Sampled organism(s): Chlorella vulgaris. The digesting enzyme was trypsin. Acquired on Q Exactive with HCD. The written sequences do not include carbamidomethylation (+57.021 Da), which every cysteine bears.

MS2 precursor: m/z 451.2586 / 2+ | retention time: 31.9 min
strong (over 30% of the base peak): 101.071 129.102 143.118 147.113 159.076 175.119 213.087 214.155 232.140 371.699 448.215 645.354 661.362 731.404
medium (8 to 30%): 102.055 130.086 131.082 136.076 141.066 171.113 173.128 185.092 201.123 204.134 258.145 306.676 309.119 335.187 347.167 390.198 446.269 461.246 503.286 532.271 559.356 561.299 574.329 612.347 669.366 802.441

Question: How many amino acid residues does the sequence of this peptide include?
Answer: Residues: 9.

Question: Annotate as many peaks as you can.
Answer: 175.119 = y1 +R | 446.269 = y4 +AVT | 559.356 = y5 +I | 731.404 = y7 +GD | 802.441 = y8 +A | 171.113 = b2 +VA | 143.118 = a2

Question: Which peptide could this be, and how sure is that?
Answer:
* VAGDIAVTR	almost certain

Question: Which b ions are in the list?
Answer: b2.